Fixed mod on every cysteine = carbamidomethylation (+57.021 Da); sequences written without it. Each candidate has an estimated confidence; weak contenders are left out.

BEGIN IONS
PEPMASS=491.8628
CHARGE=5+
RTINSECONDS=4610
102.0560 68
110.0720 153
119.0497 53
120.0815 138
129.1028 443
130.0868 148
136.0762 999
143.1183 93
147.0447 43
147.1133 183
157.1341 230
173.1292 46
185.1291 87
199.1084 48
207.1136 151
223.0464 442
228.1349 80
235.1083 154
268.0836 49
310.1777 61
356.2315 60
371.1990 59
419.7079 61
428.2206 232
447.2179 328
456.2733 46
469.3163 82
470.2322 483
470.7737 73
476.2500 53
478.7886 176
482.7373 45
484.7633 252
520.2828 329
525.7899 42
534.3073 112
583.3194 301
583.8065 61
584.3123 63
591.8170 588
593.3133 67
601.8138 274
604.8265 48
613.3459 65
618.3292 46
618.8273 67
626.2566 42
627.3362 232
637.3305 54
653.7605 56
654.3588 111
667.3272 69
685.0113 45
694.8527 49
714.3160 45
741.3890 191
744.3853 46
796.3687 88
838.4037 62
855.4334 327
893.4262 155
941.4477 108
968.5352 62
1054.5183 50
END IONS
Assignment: KLNIARNEQDAYAINSYTRSK - confident, 99%
Modified residues: none
Molecular formula: C105H171N33O35
Mass error: +6.5 ppm
Matched intensity: 62%
Species: Homo sapiens
Residues the ladder does not order: K1-N3, A5-Q9, Y17-S20
Interpreted peaks: {"147.1133": "y1", "654.3588": "y5", "741.3890": "y6", "371.1990": "y6^2+", "855.4334": "y7", "428.2206": "y7^2+", "484.7633": "y8^2+", "520.2828": "y9^2+", "601.8138": "y10^2+", "637.3305": "y11^2+", "694.8527": "y12^2+", "356.2315": "b3", "469.3163": "b4", "534.3073": "b9^2+", "591.8170": "b10^2+", "627.3362": "b11^2+", "744.3853": "b13^2+", "129.1028": "y1-18", "130.0868": "y1-17", "838.4037": "y7-17", "419.7079": "y7-17^2+", "476.2500": "y8-17^2+", "525.7899": "b9-17^2+", "618.3292": "b11-18^2+", "618.8273": "b11-17^2+", "157.1341": "int IA-28", "185.1291": "int IA", "207.1136": "int AY-28", "228.1349": "int LN", "235.1083": "int AY", "102.0560": "Imm-E", "136.0762": "Imm-Y"}

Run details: The sample was prepared from Homo sapiens. The sample: method: Q Exactive, LC-MS/MS. Cleavage enzyme: trypsin. Note that fragmentation was by HCD.